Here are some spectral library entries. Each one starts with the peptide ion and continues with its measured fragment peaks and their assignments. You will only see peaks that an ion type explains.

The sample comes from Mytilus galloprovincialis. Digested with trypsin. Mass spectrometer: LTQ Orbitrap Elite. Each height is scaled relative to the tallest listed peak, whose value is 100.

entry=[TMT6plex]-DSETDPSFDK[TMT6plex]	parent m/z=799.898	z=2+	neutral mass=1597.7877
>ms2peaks
120.080 = 4 [imm. F], 230.169 = 92 [cleaved tag], 345.195 = 35 [b1+], 376.273 = 52 [y1+], 404.232 = 12 [a2+]
432.227 = 16 [b2+], 447.184 = 7 [internal DPSF], 491.300 = 15 [y2+], 533.274 = 22 [a3+], 561.268 = 26 [b3+]
634.322 = 12 [a4+], 638.365 = 8 [y3+], 644.306 = 3 [b4-H2O+], 662.316 = 12 [b4+], 725.398 = 11 [y4+]
759.332 = 13 [b5-H2O+], 777.342 = 100 [b5+], 804.439 = 3 [y5-H2O+], 822.451 = 81 [y5+], 874.392 = 3 [b6+]
933.434 = 5 [a7+], 937.478 = 8 [y6+], 943.415 = 4 [b7-H2O+], 961.427 = 6 [b7+], 1038.519 = 3 [y7+]
1223.513 = 7 [b9+], 1254.595 = 5 [y9+], 1598.781 = 11 [precursor+]
END
Certainty: 99%

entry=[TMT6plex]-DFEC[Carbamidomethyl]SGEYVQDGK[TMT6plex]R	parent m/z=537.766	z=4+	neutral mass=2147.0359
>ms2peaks
102.054 = 30 [imm. E], 120.081 = 27 [imm. F], 133.043 = 30 [imm. C(cam)], 136.075 = 53 [imm. Y], 145.061 = 5 [internal SG]
158.092 = 4 [y1-NH3+], 159.076 = 4 [internal GE-CO], 175.119 = 18 [y1+], 187.071 = 9 [internal GE], 230.170 = 41 [cleaved tag]
274.103 = 9 [internal SGE], 345.197 = 84 [b1+], 416.744 = 10 [y5++], 464.270 = 45 [a2+], 492.266 = 100 [b2+]
572.373 = 7 [y3-NH3+], 589.398 = 49 [y3+], 593.313 = 38 [a3+], 621.307 = 73 [b3+], 687.400 = 8 [y4-NH3+]
753.340 = 6 [a4+], 781.339 = 8 [b4+], 815.456 = 9 [y5-NH3+], 931.552 = 14 [y6+], 1094.615 = 40 [y7+]
1223.655 = 11 [y8+], 1280.673 = 19 [y9+], 1367.709 = 26 [y10+]
END
Certainty: 99%